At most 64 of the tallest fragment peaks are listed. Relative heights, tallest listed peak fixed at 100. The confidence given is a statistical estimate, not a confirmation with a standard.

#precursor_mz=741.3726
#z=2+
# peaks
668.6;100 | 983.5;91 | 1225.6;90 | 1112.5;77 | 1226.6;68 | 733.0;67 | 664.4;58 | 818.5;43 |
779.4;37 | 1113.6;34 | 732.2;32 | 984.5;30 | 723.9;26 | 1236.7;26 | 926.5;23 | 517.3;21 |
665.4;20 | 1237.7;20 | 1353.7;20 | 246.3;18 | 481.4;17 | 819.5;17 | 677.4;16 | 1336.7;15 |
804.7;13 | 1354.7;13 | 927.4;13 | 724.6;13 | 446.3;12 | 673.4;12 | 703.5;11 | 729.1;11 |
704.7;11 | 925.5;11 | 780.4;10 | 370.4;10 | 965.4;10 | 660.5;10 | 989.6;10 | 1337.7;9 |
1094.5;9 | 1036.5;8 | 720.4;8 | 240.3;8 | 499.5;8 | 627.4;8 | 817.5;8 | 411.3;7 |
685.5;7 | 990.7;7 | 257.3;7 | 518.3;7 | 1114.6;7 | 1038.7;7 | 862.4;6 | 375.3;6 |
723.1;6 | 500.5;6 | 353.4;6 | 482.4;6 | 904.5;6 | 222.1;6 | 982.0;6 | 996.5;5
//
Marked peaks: 246.3 is y2 +AR, 375.3 is y3 +E, 446.3 is y4 +A, 517.3 is y5 +A, 664.4 is y6 +F, 779.4 is y7 +D, 926.5 is y8 +F, 983.5 is y9 +G, 1112.5 is y10 +E, 1225.6 is y11 +I, 1353.7 is y12 +Q, 677.4 is y12++, 257.3 is b2 +KQ, 370.4 is b3 +I, 499.5 is b4 +E, 703.5 is b6 +GF, 818.5 is b7 +D, 965.4 is b8 +F, 1036.5 is b9 +A, 1236.7 is b11 +AE, 1094.5 is y10-H2O, 1336.7 is y12-NH3, 240.3 is b2-NH3, 353.4 is b3-NH3, 481.4 is b4-H2O, 685.5 is b6-H2O, 732.2 is p-H2O++, 518.3 is y5 13C, 665.4 is y6 13C, 780.4 is y7 13C, 819.5 is b7 13C, 927.4 is y8 13C, 984.5 is y9 13C, 1113.6 is y10 13C, 1226.6 is y11 13C, 1237.7 is b11 13C, 1337.7 is y12-NH3 13C, 1354.7 is y12 13C
Best hit: KQIEGFDFAAEAR
How sure: 99%
Alternative assignments: none in contention
Mods: none; Formula: C66H100N18O21; Monoisotopic mass: 1480.7310 Da; Precursor mass error: -0.3 ppm; Bond coverage: 11 of 12; Measured neutral mass: 1480.731 Da

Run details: The study covers Bathymodiolus thermophilus and Bathymodiolus azoricus. Experimental condition: material: gill tissue. Digest: trypsin. Expect fragment mass errors of up to 0.5 m/z.